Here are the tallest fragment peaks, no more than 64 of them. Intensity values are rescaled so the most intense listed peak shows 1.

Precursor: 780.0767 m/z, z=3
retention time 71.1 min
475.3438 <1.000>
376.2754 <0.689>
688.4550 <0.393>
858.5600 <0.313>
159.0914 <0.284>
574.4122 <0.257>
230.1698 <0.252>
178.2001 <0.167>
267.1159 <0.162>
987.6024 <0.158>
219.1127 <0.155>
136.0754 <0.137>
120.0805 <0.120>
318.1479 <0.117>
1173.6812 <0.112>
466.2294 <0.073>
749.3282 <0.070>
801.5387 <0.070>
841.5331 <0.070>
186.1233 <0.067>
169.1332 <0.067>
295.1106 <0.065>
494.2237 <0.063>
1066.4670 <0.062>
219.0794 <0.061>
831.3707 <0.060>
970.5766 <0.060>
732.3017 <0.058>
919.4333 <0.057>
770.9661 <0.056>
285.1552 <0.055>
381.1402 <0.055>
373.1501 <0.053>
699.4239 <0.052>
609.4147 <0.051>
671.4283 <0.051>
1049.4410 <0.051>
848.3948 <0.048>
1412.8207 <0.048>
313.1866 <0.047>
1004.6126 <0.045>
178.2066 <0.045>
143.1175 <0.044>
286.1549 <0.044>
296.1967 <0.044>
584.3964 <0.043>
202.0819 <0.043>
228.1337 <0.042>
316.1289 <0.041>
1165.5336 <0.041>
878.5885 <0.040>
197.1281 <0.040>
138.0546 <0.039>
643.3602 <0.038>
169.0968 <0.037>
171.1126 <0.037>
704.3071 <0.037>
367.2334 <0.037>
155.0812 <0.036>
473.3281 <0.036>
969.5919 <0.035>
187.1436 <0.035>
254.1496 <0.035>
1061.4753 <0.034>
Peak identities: y1 (376.2754) | y2 (475.3438) | y3 (574.4122) | y4 (688.4550) | y5 (801.5387) | y6 (858.5600) | y7 (987.6024) | y8 (1173.6812) | b2 (295.1106) | b7 (749.3282) | b8 (848.3948) | b9 (919.4333) | b10 (1066.4670) | b11 (1165.5336) | y4-NH3 (671.4283) | y6-NH3 (841.5331) | y7-H2O (969.5919) | y7-NH3 (970.5766) | b7-NH3 (732.3017) | b8-NH3 (831.3707) | b10-NH3 (1049.4410) | a2 (267.1159) | internal VA-CO (143.1175) | internal GP (155.0812) | internal PV-CO (169.1332) | internal VA (171.1126) | internal PV (197.1281) | internal NS (202.0819) | internal AM[+15.9949] (219.0794) | internal LN (228.1337) | internal GPV (254.1496) | internal GLN (285.1552) | internal VW (286.1549) | internal PVV (296.1967) | internal NVV (313.1866) | internal WE (316.1289) | internal VAM[+15.9949] (318.1479) | internal PVVA (367.2334) | internal WEG (373.1501) | imm. Y (136.0754) | imm. W (159.0914) | tag ion (230.1698)
Candidates: {"YMNSGPVVAM[+15.9949]VWEGLNVVK[+229.1629]": "99%"}
Formula: C103[13C]4H169N24[15N]O29S2 | Theoretical neutral mass: 2337.2064 Da | Matched intensity: 80% | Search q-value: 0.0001 | Neutral mass: 2337.208 Da | Residues whose order the peaks leave open: Y1-M2, N3-V7

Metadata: Material from Mus musculus was analysed. Recorded for this sample: run type: fraction series; material: liver; genotype: Hlcs floxed; time: 24 h fasted; tmt mix: eGFP-injected control and iCre-injected Hlcs liver knockout; fraction: 7. The protease used was trypsin. Acquired on Orbitrap Fusion Lumos with HCD.